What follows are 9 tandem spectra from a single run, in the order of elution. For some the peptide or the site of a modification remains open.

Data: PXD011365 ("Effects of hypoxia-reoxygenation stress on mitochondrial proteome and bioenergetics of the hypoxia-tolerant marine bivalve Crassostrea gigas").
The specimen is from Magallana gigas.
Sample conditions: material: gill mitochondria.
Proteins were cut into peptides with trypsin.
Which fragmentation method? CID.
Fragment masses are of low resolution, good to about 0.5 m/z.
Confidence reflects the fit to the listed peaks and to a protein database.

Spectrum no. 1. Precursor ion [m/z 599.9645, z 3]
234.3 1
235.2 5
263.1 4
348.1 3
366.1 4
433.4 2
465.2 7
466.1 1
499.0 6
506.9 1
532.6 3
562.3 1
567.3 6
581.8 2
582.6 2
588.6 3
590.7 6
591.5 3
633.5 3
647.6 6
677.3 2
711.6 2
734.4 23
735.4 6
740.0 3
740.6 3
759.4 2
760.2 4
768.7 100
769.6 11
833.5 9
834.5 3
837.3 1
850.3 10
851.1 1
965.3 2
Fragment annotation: nothing assigned
Candidate: unassigned

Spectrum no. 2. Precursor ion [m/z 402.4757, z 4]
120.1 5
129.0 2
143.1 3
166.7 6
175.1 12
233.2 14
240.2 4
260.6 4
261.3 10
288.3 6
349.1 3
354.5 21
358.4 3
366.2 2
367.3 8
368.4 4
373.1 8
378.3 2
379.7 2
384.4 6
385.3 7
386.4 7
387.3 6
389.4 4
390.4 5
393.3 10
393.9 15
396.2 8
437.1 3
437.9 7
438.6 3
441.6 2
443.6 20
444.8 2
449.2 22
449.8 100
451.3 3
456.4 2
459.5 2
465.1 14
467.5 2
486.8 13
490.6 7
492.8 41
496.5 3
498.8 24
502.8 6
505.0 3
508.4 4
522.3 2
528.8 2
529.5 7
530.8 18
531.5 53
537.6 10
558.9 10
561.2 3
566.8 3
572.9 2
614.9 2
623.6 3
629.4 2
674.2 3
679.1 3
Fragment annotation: nothing assigned
Candidate: unidentified

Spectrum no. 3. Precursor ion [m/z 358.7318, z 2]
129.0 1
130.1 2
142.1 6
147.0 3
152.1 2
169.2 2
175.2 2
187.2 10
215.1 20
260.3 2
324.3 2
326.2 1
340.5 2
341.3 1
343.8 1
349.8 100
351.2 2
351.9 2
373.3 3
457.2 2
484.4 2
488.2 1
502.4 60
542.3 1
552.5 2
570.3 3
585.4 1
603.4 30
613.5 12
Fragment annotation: nothing assigned
Candidate: no peptide assigned

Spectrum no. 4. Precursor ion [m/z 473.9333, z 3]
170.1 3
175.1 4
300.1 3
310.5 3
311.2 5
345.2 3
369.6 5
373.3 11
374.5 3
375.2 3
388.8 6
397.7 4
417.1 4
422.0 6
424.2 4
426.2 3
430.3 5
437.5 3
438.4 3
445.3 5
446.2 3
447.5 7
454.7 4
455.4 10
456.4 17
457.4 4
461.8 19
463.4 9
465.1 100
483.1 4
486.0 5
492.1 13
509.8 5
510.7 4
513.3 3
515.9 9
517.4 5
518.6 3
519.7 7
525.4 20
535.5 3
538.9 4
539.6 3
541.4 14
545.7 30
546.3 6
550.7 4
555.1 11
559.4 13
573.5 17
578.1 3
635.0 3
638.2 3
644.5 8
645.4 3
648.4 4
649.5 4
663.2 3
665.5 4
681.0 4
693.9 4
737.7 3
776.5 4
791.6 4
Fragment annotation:
545.7,y5+
644.5,y6+
776.5,b6+
Candidate: TWTQKMVSALVR
Estimated probability: 20%
Could also be: DYPSLSQIAVKAK (15%)

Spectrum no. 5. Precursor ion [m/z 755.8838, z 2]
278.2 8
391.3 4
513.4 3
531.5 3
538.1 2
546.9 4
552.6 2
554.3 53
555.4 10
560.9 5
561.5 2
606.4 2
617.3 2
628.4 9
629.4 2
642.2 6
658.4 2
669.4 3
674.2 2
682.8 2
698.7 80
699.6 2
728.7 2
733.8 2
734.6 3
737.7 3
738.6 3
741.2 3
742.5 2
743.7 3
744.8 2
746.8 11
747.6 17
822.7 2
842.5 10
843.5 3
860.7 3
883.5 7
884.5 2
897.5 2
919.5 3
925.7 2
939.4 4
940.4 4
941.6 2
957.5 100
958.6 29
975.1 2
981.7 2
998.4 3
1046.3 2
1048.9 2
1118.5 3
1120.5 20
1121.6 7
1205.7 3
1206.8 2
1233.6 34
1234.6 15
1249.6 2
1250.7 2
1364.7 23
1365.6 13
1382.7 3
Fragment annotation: nothing assigned
Candidate: no peptide assigned

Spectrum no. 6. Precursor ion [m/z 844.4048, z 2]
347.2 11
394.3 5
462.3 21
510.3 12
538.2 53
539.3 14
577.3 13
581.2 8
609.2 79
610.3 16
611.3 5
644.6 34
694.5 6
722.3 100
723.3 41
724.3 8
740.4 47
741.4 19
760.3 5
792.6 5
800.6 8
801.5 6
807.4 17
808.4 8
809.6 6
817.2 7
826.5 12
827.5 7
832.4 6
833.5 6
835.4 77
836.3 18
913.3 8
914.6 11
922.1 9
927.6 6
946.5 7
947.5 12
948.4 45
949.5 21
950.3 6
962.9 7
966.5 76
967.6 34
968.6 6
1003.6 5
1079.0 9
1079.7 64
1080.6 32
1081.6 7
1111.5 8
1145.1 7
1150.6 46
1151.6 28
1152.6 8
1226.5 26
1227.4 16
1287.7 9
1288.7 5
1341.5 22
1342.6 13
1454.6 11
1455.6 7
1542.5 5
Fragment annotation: nothing assigned
Candidate: unknown

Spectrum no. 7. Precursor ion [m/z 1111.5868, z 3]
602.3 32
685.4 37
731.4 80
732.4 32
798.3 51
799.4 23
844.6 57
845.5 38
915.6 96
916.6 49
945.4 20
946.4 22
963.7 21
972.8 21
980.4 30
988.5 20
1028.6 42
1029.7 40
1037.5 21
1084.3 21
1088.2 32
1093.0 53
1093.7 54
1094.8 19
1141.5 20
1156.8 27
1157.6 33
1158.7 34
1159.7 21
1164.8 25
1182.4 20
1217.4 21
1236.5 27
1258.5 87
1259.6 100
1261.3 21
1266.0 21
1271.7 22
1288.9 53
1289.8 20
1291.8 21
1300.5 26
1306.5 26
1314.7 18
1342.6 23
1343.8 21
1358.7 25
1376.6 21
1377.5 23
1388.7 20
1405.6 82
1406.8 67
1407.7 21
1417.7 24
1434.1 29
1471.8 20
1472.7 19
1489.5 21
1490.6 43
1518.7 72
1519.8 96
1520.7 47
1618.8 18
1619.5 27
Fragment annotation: nothing assigned
Candidate: no peptide assigned

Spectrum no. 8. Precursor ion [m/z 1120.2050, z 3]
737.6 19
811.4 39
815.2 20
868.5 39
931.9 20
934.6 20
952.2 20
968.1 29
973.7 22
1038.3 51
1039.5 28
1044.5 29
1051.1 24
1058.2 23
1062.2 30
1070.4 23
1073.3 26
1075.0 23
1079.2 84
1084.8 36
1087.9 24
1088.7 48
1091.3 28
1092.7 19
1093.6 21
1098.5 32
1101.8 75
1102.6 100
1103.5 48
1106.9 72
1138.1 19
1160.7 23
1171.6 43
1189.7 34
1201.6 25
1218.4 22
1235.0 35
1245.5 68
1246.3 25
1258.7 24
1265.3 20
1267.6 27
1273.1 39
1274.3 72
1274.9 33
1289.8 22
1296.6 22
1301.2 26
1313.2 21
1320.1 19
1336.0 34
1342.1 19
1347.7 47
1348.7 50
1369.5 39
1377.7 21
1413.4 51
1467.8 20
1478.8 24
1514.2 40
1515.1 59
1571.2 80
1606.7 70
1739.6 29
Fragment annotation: nothing assigned
Candidate: no reliable match

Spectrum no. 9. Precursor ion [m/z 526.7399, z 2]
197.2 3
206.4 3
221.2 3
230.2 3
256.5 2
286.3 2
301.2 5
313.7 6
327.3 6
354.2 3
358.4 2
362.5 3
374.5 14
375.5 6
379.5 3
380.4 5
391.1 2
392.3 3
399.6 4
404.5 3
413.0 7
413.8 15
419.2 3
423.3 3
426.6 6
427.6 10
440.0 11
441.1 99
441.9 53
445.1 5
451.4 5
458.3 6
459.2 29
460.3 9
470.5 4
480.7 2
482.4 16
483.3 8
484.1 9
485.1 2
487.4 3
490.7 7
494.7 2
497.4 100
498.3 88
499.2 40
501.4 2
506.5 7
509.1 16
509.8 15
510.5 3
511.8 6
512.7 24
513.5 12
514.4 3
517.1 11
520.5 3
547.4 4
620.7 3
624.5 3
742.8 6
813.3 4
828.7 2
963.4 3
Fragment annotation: nothing assigned
Candidate: not identified